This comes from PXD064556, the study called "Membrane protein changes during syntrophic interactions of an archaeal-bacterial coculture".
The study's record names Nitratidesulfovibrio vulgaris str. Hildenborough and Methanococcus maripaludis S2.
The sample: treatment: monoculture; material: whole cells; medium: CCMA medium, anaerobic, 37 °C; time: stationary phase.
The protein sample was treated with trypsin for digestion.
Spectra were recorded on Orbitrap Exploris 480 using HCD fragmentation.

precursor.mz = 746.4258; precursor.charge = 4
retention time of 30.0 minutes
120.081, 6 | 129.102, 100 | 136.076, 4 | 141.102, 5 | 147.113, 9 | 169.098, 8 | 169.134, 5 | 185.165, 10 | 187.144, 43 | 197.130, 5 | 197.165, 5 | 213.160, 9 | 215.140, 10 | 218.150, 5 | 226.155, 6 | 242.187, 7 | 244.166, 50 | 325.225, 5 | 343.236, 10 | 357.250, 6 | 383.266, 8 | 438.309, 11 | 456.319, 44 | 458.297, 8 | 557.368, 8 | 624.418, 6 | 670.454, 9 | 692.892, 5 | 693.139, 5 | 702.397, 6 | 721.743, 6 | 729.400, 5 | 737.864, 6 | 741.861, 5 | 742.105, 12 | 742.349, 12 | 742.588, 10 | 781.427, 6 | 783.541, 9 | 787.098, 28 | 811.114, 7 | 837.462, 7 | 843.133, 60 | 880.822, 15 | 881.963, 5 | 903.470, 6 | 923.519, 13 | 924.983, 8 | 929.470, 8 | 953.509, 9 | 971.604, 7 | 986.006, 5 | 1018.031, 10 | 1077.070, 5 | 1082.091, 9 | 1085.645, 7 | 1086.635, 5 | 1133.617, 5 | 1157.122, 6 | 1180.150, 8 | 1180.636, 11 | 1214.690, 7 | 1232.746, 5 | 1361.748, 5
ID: TIKLPAPVKEGNSSAKFENGMLIVTLPK - 99%
Calculated mass: 2981.6624 Da
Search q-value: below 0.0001
Order not fixed by the main ion series: T1-I2, P5-A6, P7-V8, G11-K16, G20-M21
Peak labels:
120.08 imm F
129.10 y1-18
141.10 PA-28 internal
147.11 y1
169.10 PA internal
185.17 IV-28 internal
187.14 a2
197.13 b2-18
213.16 IV internal
215.14 b2
226.16 y2-18
242.19 IK internal
244.17 y2
325.23 b3-18
343.24 b3
357.25 y3
383.27 y7-18^2
438.31 b4-18
456.32 b4
458.30 y4
557.37 y5
624.42 b6
670.45 y6
692.89 y26^4
693.14 y26^4 13C
783.54 y7
787.10 y22^3
843.13 y24^3
880.82 y25^3
923.52 y26^3
953.51 y18^2
971.60 y9
1018.03 y19^2
1082.09 y20^2
1085.65 y10
1157.12 b22^2
1180.15 y22^2
1214.69 y11
1361.75 y12